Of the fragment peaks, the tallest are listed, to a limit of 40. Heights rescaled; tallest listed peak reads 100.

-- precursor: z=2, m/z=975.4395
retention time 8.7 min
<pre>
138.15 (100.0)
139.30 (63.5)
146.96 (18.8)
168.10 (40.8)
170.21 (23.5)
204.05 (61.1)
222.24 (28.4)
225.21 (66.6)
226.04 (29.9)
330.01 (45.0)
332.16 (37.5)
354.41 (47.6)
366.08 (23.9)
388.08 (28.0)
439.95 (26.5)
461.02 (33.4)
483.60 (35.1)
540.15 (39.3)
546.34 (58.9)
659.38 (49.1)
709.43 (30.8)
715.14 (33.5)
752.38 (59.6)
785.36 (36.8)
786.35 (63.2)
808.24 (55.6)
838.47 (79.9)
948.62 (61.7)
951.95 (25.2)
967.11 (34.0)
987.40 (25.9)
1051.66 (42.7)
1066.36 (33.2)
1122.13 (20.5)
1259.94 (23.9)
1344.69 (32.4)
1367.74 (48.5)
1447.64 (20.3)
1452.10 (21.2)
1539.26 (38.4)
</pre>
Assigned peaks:
* 146.96 = y1
* 225.21 = b2
* 354.41 = b3
* 786.35 = b7
* 1344.69 = b12
Proposed peptide: SHEETDSTKEEAAKMEK 90%
Elemental formula: C78H128N22O34S | Calculated mass: 1948.8684 Da | Matched intensity: 14% | Bonds covered: 5 of 16 | Order taken from the database: S1-H2, E4-S7, T8-A12, A13-E16

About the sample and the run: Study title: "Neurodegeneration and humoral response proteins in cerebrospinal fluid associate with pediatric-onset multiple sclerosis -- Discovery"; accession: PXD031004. Origin (species): Homo sapiens. Cleaved with trypsin. The spectra were recorded on Orbitrap Fusion. Fragment m/z values are accurate only to about 0.5.